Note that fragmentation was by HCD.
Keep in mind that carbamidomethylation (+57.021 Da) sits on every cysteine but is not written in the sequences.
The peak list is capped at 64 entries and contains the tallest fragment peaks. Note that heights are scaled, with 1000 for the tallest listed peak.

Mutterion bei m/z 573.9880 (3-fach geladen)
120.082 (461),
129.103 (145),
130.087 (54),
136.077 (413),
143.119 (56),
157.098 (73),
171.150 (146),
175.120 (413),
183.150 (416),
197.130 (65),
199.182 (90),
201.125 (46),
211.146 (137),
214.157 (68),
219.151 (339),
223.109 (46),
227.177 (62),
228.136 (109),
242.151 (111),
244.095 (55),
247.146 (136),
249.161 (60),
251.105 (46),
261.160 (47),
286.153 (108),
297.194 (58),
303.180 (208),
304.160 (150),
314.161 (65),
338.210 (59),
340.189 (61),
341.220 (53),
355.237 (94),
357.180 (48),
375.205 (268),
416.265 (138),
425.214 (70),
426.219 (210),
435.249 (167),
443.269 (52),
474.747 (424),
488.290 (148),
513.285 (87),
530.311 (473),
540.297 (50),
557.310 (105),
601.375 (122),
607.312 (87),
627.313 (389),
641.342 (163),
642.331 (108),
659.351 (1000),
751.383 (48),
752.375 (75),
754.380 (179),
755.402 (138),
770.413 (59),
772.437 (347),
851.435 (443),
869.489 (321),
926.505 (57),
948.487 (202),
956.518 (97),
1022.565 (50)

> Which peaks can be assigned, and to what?
175.120 (y1 +R) | 303.180 (y2 +Q) | 416.265 (y3 +I) | 530.311 (y4 +N) | 659.351 (y5 +E) | 772.437 (y6 +I) | 869.489 (y7 +P) | 435.249 (y7++) | 956.518 (y8 +S) | 247.146 (b2 +FV) | 375.205 (b3 +Q) | 488.290 (b4 +L) | 601.375 (b5 +L) | 286.153 (y2-NH3) | 513.285 (y4-NH3) | 641.342 (y5-H2O) | 642.331 (y5-NH3) | 219.151 (a2) | 183.150 (int. PI-CO) | 199.182 (int. LL-CO) | 211.146 (int. PI) | 214.157 (int. QL-CO) | 223.109 (int. YS-CO) | 227.177 (int. LL) | 228.136 (int. VQ) | 242.151 (int. QL) | 244.095 (int. EN) | 251.105 (int. YS) | 340.189 (int. PIE) | 341.220 (int. VQL) | 355.237 (int. QLL) | 357.180 (int. IEN) | 120.082 (Imm-F) | 136.077 (Imm-Y)

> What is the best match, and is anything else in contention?
FVQLLYSPIENIQR, 99%